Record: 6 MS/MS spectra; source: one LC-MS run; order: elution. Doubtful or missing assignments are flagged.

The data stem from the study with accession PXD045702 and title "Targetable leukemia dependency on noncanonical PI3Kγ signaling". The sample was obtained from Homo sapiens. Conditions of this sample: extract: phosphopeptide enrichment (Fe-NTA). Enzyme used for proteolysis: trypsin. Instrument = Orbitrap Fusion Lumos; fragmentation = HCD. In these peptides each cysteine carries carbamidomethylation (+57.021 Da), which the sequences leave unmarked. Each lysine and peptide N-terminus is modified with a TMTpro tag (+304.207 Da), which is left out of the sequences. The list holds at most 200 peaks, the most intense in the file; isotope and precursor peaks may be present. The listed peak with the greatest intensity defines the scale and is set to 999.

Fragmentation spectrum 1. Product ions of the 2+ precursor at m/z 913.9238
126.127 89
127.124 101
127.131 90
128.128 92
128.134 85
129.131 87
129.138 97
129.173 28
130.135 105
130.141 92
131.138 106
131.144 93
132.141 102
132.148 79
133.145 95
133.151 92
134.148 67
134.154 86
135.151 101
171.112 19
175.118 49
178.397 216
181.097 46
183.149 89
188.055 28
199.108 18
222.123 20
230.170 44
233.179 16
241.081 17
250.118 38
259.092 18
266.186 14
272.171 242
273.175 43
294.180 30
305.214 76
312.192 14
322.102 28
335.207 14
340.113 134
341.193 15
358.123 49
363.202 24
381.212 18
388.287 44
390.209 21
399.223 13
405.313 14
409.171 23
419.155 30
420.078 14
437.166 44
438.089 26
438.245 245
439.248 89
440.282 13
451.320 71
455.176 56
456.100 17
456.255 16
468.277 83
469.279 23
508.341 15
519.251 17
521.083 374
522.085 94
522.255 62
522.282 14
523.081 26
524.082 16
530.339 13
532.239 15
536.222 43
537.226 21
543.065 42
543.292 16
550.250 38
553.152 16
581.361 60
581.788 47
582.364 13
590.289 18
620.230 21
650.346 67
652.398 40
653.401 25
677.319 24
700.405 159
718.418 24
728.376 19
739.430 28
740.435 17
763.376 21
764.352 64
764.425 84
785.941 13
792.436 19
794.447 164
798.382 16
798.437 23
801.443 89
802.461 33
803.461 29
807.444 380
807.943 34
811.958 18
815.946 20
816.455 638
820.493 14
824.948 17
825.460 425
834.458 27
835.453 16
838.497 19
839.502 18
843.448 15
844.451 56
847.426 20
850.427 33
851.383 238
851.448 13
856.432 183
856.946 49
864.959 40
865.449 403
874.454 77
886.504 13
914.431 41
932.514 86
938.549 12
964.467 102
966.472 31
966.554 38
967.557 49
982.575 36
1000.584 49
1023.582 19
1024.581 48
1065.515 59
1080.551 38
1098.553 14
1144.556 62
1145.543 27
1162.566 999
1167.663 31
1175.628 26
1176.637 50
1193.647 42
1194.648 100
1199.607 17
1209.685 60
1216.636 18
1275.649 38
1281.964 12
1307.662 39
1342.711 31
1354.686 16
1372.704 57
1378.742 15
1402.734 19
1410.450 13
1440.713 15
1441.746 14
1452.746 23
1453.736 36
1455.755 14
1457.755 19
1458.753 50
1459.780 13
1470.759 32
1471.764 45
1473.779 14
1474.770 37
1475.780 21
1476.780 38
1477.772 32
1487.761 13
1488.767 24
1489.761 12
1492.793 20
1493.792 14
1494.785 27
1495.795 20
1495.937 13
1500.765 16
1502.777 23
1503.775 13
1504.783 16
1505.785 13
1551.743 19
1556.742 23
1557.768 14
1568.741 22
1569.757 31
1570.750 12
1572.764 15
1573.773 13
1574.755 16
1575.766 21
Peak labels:
  175.118 y1 +R
  272.171 y2 +P
  536.222 y4 +PS(ph)
  468.277 b1 +Y
  581.361 b2 +I
  652.398 b3 +A
  739.430 b4 +S
  838.497 b5 +V
  966.554 b6 +Q
  1023.582 b7 +G
  341.193 y3-H3PO4
  438.245 y4-H3PO4
  820.493 b5-H2O
  1193.647 b9-H3PO4
  440.282 a1
  305.214 intact tag
  126.127 reporter ion
  127.124 reporter ion
  127.131 reporter ion
  128.128 reporter ion
  128.134 reporter ion
  129.131 reporter ion
  129.138 reporter ion
  130.135 reporter ion
  130.141 reporter ion
  131.138 reporter ion
  131.144 reporter ion
  132.141 reporter ion
  132.148 reporter ion
  133.145 reporter ion
  133.151 reporter ion
  134.148 reporter ion
  134.154 reporter ion
  135.151 reporter ion
  273.175 y2 M+1
  439.248 y4-H3PO4 M+1
  469.279 b1 M+1
  537.226 y4 M+1
  582.364 b2 M+1
  653.401 b3 M+1
  740.435 b4 M+1
  839.502 b5 M+1
Proposed peptide: YIASVQGST(ph)PS(ph)PR - 0.65 or YIASVQGS(ph)TPS(ph)PR - 0.25
The peaks do not settle the modification site.
Protein: E3 SUMO-protein ligase RanBP2 (RANBP2, P49792)
Residues: 11-23
Species: Homo sapiens

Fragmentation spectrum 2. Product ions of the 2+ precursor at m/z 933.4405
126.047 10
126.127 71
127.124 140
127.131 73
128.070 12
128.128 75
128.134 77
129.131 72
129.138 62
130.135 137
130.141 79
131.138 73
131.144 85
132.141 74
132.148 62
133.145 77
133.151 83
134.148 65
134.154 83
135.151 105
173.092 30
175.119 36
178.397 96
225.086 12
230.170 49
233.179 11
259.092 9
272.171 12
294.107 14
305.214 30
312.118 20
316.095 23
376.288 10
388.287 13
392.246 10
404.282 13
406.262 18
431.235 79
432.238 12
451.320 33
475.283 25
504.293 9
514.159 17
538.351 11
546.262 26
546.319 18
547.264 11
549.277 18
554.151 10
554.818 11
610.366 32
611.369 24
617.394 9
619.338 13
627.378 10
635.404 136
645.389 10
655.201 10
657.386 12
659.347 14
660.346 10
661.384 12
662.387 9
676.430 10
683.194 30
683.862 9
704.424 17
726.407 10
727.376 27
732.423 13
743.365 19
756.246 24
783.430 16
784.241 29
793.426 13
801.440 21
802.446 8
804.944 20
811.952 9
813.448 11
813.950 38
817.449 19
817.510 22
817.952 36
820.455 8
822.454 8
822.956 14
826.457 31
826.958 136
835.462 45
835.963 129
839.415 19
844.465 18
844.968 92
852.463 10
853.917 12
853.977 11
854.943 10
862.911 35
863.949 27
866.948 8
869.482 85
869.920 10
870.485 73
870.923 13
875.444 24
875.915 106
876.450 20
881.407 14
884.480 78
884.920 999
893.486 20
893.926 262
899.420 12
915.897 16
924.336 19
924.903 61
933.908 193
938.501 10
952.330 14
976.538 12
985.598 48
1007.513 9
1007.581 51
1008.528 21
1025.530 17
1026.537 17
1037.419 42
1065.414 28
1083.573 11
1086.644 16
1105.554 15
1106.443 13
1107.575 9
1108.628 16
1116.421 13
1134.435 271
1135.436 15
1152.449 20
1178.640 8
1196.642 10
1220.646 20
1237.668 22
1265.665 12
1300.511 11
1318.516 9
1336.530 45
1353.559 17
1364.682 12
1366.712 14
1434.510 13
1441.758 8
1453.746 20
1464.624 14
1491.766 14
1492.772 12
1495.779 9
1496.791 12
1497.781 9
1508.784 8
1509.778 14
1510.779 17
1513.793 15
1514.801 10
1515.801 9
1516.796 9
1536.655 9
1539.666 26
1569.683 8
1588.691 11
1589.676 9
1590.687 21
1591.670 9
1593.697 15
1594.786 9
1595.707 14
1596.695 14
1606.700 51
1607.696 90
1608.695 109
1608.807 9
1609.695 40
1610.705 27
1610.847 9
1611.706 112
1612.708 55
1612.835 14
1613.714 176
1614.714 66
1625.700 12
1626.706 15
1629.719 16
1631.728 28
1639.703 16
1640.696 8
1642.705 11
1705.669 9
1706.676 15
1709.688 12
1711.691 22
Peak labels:
  175.119 y1 +R
  431.235 y3 +QQ
  546.262 y4 +D
  659.347 y5 +L
  869.482 y7 +PL
  406.262 b1 +T
  743.365 b4 +S(ph)AV
  852.463 y7-NH3
  938.501 y8-H3PO4
  1025.530 y9-H3PO4
  475.283 b2-H3PO4
  546.319 b3-H3PO4
  645.389 b4-H3PO4
  732.423 b5-H3PO4
  899.420 b6-H3PO4
  305.214 intact tag
  126.127 reporter ion
  127.124 reporter ion
  127.131 reporter ion
  128.128 reporter ion
  128.134 reporter ion
  129.131 reporter ion
  129.138 reporter ion
  130.135 reporter ion
  130.141 reporter ion
  131.138 reporter ion
  131.144 reporter ion
  132.141 reporter ion
  132.148 reporter ion
  133.145 reporter ion
  133.151 reporter ion
  134.148 reporter ion
  134.154 reporter ion
  135.151 reporter ion
  432.238 y3 M+1
  547.264 y4 M+1
  660.346 y5 M+1
  870.485 y7 M+1
  1026.537 y9-H3PO4 M+1
Proposed peptide: TS(ph)AVSS(ph)PLLDQQR - 0.85
Mass error: +0.4 ppm
Cleavages seen: 7 of 12
Protein: Zinc finger CCCH domain-containing protein 13 (ZC3H13, Q5T200)
Residues: 237-249
Species: Homo sapiens
Residues the ladder does not order: S2-V4, S5-S6, P7-L8

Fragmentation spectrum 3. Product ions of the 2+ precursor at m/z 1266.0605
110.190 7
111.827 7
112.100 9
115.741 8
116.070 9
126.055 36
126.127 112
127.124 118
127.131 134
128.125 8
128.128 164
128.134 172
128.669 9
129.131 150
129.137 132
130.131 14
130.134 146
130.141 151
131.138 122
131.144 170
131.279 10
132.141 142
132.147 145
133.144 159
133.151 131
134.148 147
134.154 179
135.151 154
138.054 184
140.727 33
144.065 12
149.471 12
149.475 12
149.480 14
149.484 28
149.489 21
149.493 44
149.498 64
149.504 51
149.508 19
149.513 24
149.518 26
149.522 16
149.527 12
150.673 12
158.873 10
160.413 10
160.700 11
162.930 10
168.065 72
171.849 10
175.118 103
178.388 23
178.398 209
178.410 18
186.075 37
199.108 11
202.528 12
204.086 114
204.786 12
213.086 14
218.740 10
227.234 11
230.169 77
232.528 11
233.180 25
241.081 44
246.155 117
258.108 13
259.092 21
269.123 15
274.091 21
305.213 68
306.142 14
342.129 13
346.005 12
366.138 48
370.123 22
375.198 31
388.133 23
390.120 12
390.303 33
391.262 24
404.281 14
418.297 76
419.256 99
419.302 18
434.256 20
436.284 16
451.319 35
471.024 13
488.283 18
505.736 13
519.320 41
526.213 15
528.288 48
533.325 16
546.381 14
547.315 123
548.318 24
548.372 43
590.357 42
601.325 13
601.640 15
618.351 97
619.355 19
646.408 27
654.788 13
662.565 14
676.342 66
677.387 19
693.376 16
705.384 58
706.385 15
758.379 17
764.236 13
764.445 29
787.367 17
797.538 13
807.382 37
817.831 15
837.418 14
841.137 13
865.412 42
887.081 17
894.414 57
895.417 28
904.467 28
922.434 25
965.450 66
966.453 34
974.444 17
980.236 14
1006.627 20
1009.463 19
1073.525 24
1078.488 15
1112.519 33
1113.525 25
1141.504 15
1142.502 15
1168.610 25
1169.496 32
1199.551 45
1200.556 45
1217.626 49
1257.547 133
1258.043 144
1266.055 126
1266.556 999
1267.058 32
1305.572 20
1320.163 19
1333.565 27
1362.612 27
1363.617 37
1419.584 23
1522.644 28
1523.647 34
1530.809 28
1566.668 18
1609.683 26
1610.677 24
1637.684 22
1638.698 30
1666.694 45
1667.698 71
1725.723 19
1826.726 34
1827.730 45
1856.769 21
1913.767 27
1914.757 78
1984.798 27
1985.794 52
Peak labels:
  175.118 y1 +R
  246.155 y2 +A
  375.198 y3 +E
  488.283 y4 +L
  676.342 y6 +GM
  807.382 y7 +M
  894.414 y8 +S
  965.450 y9 +A
  1112.519 y10 +F
  1199.551 y11 +S
  1362.612 y12 +Y
  1522.644 y13 +C
  1609.683 y14 +S
  1666.694 y15 +G
  1826.726 y16 +C
  1913.767 y17 +S
  1984.798 y18 +A
  419.256 b1 +N
  547.315 b2 +Q
  618.351 b3 +A
  705.384 b4 +S
  865.412 b5 +C
  922.434 b6 +G
  1009.463 b7 +S
  1169.496 b8 +C
  1419.584 b10 +YS
  1566.668 b11 +F
  1637.684 b12 +A
  601.325 b3-NH3
  391.262 a1
  519.320 a2
  590.357 a3
  677.387 a4
  837.418 a5
  1141.504 a8
  1257.547 precursor-NH3 2+
  1266.055 precursor 2+
  306.142 SFA internal
  305.213 intact tag
  126.127 reporter ion
  127.124 reporter ion
  127.131 reporter ion
  128.125 reporter ion
  128.128 reporter ion
  128.134 reporter ion
  129.131 reporter ion
  129.137 reporter ion
  130.131 reporter ion
  130.134 reporter ion
  130.141 reporter ion
  131.138 reporter ion
  131.144 reporter ion
  132.141 reporter ion
  132.147 reporter ion
  133.144 reporter ion
  133.151 reporter ion
  134.148 reporter ion
  134.154 reporter ion
  135.151 reporter ion
  548.318 b2 M+1
  619.355 b3 M+1
  706.385 b4 M+1
  895.417 y8 M+1
  966.453 y9 M+1
  1113.525 y10 M+1
  1142.502 a8 M+1
  1200.556 y11 M+1
  1258.043 precursor-NH3 2+ M+1
  1363.617 y12 M+1
  1523.647 y13 M+1
  1610.677 y14 M+1
  1638.698 b12 M+1
  1667.698 y15 M+1
  1827.730 y16 M+1
  1985.794 y18 M+1
Proposed peptide: NQASCGSCYSFASMGMLEAR - 0.99
Mass error: +1.2 ppm
Cleavages seen: 18 of 19
Protein: Dipeptidyl peptidase 1 (CTSC, P53634)
Residues: 251-270
Species: Homo sapiens
Residues the ladder does not order: G15-M16

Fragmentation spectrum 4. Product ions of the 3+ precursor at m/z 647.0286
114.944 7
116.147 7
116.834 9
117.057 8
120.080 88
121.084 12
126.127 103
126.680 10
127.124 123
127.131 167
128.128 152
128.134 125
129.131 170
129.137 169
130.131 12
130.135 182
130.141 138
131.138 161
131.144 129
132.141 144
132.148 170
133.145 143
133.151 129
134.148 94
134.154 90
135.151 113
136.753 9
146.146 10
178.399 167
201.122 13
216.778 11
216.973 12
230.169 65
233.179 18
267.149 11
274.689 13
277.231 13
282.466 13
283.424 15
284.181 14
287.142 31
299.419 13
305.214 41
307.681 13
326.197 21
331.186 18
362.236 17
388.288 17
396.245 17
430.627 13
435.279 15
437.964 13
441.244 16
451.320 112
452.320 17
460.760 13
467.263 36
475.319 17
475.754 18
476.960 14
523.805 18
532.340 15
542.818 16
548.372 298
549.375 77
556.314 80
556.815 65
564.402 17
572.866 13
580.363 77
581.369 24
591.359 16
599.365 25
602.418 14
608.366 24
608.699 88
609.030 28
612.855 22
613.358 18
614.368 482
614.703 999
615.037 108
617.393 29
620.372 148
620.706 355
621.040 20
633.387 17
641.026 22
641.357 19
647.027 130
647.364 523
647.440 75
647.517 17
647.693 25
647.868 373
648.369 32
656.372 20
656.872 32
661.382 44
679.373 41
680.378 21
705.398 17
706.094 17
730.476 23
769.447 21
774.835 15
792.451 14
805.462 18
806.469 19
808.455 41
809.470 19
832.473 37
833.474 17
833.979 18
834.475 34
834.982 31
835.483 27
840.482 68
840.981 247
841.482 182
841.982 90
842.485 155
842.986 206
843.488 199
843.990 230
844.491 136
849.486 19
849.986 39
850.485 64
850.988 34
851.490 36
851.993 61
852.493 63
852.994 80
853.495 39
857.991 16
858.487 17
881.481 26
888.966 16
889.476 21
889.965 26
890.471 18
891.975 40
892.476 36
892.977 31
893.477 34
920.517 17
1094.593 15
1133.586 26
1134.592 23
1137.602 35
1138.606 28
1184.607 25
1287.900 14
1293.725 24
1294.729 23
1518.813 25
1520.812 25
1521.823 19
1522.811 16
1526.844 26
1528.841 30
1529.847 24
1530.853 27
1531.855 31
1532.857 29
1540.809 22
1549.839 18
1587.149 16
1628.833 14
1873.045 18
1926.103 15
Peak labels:
  451.320 y1 +K
  548.372 y2 +P
  274.689 y2 2+
  362.236 b1 +G
  475.319 b2 +I
  532.340 b3 +G
  661.382 b4 +E
  808.455 b5 +F
  556.314 b7 2+ +FR
  612.855 b8 2+ +L
  617.393 y3-H3PO4
  730.476 y4-H3PO4
  1094.593 b7-NH3
  1293.725 b9-H3PO4
  633.387 a4
  614.368 precursor-H3PO4 3+
  641.026 precursor-H2O 3+
  647.027 precursor 3+
  120.080 immonium F
  305.214 intact tag
  126.127 reporter ion
  127.124 reporter ion
  127.131 reporter ion
  128.128 reporter ion
  128.134 reporter ion
  129.131 reporter ion
  129.137 reporter ion
  130.131 reporter ion
  130.135 reporter ion
  130.141 reporter ion
  131.138 reporter ion
  131.144 reporter ion
  132.141 reporter ion
  132.148 reporter ion
  133.145 reporter ion
  133.151 reporter ion
  134.148 reporter ion
  134.154 reporter ion
  135.151 reporter ion
  121.084 immonium F M+1
  452.320 y1 M+1
  549.375 y2 M+1
  556.815 b7 2+ M+1
  613.358 b8 2+ M+1
  614.703 precursor-H3PO4 3+ M+1
  615.037 precursor-H3PO4 3+ M+2
  641.357 precursor-H2O 3+ M+1
  1294.729 b9-H3PO4 M+1
Proposed peptide: GIGEFFRLS(ph)PK - 0.99
Mass error: +0.7 ppm
Cleavages seen: 9 of 10
Protein: PCNA-associated factor (PCLAF, Q15004)
Residues: 64-74
Species: Homo sapiens
Residues the ladder does not order: F6-R7

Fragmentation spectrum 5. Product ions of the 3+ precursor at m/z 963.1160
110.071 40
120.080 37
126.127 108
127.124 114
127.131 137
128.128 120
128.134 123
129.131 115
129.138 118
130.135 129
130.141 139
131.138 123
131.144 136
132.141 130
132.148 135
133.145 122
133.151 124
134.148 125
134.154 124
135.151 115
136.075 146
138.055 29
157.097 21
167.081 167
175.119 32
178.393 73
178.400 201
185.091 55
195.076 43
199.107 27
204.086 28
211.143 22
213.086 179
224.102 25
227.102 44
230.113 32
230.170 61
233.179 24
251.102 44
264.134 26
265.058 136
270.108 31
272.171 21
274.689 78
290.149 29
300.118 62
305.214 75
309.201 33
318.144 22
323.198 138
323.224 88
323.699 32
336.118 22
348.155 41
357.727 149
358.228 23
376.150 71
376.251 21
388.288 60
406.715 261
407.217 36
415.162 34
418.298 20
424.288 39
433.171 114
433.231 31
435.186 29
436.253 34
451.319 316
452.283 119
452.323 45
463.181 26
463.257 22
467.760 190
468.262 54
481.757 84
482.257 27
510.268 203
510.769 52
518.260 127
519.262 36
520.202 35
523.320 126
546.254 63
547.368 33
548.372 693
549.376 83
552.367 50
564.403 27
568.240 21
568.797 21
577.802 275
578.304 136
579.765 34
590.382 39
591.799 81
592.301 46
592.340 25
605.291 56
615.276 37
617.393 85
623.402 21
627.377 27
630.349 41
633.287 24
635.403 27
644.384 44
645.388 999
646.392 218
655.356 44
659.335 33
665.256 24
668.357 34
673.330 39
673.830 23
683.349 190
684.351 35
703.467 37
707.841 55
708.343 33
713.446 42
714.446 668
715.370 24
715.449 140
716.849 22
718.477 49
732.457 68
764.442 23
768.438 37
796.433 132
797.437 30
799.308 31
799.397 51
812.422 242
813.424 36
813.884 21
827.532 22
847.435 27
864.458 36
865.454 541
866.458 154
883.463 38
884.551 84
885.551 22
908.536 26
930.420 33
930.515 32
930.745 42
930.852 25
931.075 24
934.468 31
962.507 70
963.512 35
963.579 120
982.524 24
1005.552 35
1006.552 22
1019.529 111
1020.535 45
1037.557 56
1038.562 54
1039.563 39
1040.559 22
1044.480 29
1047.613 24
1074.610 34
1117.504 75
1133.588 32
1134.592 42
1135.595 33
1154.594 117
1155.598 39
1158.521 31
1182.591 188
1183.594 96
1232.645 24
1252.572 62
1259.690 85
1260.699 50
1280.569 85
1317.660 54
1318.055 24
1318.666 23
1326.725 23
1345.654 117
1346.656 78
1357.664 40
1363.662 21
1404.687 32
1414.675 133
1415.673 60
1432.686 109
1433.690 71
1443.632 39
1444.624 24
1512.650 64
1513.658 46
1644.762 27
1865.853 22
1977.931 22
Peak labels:
  451.319 y1 +K
  548.372 y2 +P
  274.689 y2 2+
  715.370 y3 +S(ph)
  812.422 y4 +P
  406.715 y4 2+
  463.257 y5 2+ +L
  982.524 y6 +G
  1357.664 y9 +PDY
  452.283 b1 +F
  523.320 b2 +A
  683.349 b3 +C
  796.433 b4 +L
  1117.504 b7 +S(ph)PG
  1280.569 b8 +Y
  1443.632 b9 +Y
  617.393 y3-H3PO4
  309.201 y3-H3PO4 2+
  714.446 y4-H3PO4
  357.727 y4-H3PO4 2+
  827.532 y5-H3PO4
  884.551 y6-H3PO4
  1047.613 y7-H3PO4
  1259.690 y9-H3PO4
  630.349 y9-H3PO4 2+
  865.454 b5-H3PO4
  1019.529 b7-H3PO4
  1182.591 b8-H3PO4
  1345.654 b9-H3PO4
  1432.686 b10-H3PO4
  1512.650 b10-H2O
  1644.762 b12-H3PO4
  1977.931 b15-H3PO4
  424.288 a1
  655.356 a3
  768.438 a4
  1252.572 a8
  157.097 SP-CO internal
  167.081 SP-H2O internal
  185.091 SP internal
  211.143 LP internal
  213.086 PD internal
  251.102 YS internal
  265.058 S(ph)P internal
  300.118 SPD internal
  318.144 PGY internal
  336.118 DYG internal
  348.155 YSP internal
  376.150 PDY internal
  433.171 PDYG internal
  463.181 YSPD internal
  546.254 PDYGL internal
  568.240 PGYYS internal
  120.080 immonium F
  136.075 immonium Y
  305.214 intact tag
  126.127 reporter ion
  127.124 reporter ion
  127.131 reporter ion
  128.128 reporter ion
  128.134 reporter ion
  129.131 reporter ion
  129.138 reporter ion
  130.135 reporter ion
  130.141 reporter ion
  131.138 reporter ion
  131.144 reporter ion
  132.141 reporter ion
  132.148 reporter ion
  133.145 reporter ion
  133.151 reporter ion
  134.148 reporter ion
  134.154 reporter ion
  135.151 reporter ion
  358.228 y4-H3PO4 2+ M+1
  407.217 y4 2+ M+1
  452.323 y1 M+1
  549.376 y2 M+1
  684.351 b3 M+1
  715.449 y4-H3PO4 M+1
  797.437 b4 M+1
  813.424 y4 M+1
  866.458 b5-H3PO4 M+1
  885.551 y6-H3PO4 M+1
  1020.535 b7-H3PO4 M+1
  1183.594 b8-H3PO4 M+1
  1260.699 y9-H3PO4 M+1
  1346.656 b9-H3PO4 M+1
  1433.690 b10-H3PO4 M+1
  1444.624 b9 M+1
  1513.658 b10-H2O M+1
Proposed peptide: FACLS(ph)PGYYSPDYGLPS(ph)PK - 0.99
Mass error: +0.8 ppm
Cleavages seen: 14 of 18
Protein: Ankyrin repeat domain-containing protein 11 (ANKRD11, Q6UB99)
Residues: 1843-1861
Species: Homo sapiens
Residues the ladder does not order: S5-G7, P11-Y13

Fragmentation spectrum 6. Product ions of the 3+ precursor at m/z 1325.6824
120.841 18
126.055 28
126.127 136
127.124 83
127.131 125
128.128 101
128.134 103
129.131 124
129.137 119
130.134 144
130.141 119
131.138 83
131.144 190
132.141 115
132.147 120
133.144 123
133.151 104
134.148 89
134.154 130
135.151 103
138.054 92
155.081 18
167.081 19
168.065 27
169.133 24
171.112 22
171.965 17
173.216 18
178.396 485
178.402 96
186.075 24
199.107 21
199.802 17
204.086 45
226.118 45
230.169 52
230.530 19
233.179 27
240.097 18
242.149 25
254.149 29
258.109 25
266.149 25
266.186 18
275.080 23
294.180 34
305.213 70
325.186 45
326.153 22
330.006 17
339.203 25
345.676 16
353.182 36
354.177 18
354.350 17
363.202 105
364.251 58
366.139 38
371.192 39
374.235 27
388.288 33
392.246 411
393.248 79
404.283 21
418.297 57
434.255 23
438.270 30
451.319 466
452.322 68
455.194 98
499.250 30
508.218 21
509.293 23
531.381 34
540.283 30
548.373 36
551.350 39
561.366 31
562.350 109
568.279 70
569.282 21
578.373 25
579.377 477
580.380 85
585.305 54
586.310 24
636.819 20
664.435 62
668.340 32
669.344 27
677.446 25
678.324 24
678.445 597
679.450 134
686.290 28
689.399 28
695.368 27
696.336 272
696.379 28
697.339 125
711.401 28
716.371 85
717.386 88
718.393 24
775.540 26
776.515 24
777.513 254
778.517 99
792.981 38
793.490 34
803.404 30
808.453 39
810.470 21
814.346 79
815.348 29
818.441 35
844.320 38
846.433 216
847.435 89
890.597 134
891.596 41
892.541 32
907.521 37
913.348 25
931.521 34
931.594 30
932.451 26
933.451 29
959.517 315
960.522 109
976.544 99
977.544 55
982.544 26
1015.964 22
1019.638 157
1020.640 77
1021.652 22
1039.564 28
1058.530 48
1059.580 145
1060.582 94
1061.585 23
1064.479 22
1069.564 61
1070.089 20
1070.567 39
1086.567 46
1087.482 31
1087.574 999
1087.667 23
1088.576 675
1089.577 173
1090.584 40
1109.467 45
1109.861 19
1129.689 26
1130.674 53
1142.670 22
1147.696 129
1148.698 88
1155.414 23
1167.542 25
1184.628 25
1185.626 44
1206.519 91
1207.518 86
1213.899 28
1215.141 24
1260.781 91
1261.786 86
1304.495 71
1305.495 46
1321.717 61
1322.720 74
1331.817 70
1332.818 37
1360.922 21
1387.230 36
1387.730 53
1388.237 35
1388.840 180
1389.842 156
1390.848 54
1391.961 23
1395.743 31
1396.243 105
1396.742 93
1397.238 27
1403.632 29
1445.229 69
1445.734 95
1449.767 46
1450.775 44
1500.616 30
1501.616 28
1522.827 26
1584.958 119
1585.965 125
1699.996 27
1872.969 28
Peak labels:
  451.319 y1 +K
  579.377 y2 +Q
  678.445 y3 +V
  777.513 y4 +V
  890.597 y5 +L
  1019.638 y6 +E
  1147.696 y7 +Q
  1260.781 y8 +L
  1331.817 y9 +A
  1388.840 y10 +G
  1584.958 y12 +PV
  792.981 y12 2+
  392.246 b1 +S
  717.386 b4 +PPM
  846.433 b5 +E
  959.517 b6 +L
  1087.574 b7 +Q
  1184.628 b8 +P
  561.366 y2-H2O
  562.350 y2-NH3
  1129.689 y7-H2O
  1130.674 y7-NH3
  1395.743 y23-H3PO4 2+
  1069.564 b7-H2O
  1449.767 b11-H3PO4
  364.251 a1
  689.399 a4
  818.441 a5
  931.521 a6
  1059.580 a7
  226.118 QP internal
  240.097 QE-H2O internal
  242.149 LQ internal
  254.149 PVG internal
  258.109 QE internal
  275.080 CN internal
  294.180 PPV internal
  325.186 PVGA internal
  326.153 PPM internal
  339.203 LQP internal
  353.182 ELQ-H2O internal
  354.177 PQQ internal
  371.192 ELQ internal
  438.270 PVGAL internal
  455.194 PPME internal
  568.279 PPMEL internal
  686.290 PPVS(ph)PQ internal
  696.336 PPMELQ internal
  305.213 intact tag
  126.127 reporter ion
  127.124 reporter ion
  127.131 reporter ion
  128.128 reporter ion
  128.134 reporter ion
  129.131 reporter ion
  129.137 reporter ion
  130.134 reporter ion
  130.141 reporter ion
  131.138 reporter ion
  131.144 reporter ion
  132.141 reporter ion
  132.147 reporter ion
  133.144 reporter ion
  133.151 reporter ion
  134.148 reporter ion
  134.154 reporter ion
  135.151 reporter ion
  393.248 b1 M+1
  452.322 y1 M+1
  569.282 PPMEL internal M+1
  580.380 y2 M+1
  679.450 y3 M+1
  697.339 PPMELQ internal M+1
  718.393 b4 M+1
  778.517 y4 M+1
  793.490 y12 2+ M+1
  847.435 b5 M+1
  891.596 y5 M+1
  960.522 b6 M+1
  1020.640 y6 M+1
  1021.652 y6 M+2
  1060.582 a7 M+1
  1061.585 a7 M+2
  1070.567 b7-H2O M+1
  1088.576 b7 M+1
  1089.577 b7 M+2
  1090.584 b7 M+3
  1148.698 y7 M+1
  1261.786 y8 M+1
  1332.818 y9 M+1
  1389.842 y10 M+1
  1390.848 y10 M+2
  1450.775 b11-H3PO4 M+1
  1585.965 y12 M+1
Proposed peptide: SPPMELQPPVS(ph)PQQSECNPVGALQELVVQK - 0.90 or SPPMELQPPVSPQQS(ph)ECNPVGALQELVVQK - 0.10
The peaks do not settle the modification site.
Mass error: +1.9 ppm
Cleavages seen: 17 of 29
Protein: RISC-loading complex subunit TARBP2 (TARBP2, Q15633)
Residues: 142-171
Species: Homo sapiens
Residues the ladder does not order: P2-M4, P9-N18, P19-V20